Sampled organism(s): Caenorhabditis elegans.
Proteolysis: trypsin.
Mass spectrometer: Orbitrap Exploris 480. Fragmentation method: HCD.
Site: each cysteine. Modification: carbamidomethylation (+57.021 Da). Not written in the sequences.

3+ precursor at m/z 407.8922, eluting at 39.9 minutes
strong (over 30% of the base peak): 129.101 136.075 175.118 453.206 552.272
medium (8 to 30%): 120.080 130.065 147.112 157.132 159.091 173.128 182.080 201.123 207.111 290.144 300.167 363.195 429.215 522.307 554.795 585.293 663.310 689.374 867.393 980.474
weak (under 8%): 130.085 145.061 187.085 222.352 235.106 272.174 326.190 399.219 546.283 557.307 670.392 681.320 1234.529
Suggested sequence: IKLWEVYDR
Chance of being right: 99%
Modified residues: none
Calculated mass: 1220.6554 Da
Explained intensity: 57%
Backbone bonds with an ion: 8 of 8
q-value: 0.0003
Stretches of unproven order: none
Peaks accounted for: y1 at 175.118; y2 at 290.144; y3 at 453.206; y4 at 552.272; y5 at 681.320; y6 at 867.393; y7 at 980.474; y8++ at 554.795; b5 at 670.392; y5-H2O at 663.310; y8-NH3++ at 546.283; int LW-CO at 272.174; int LW at 300.167; int KLWE at 557.307; Y immonium at 136.075; W immonium at 159.091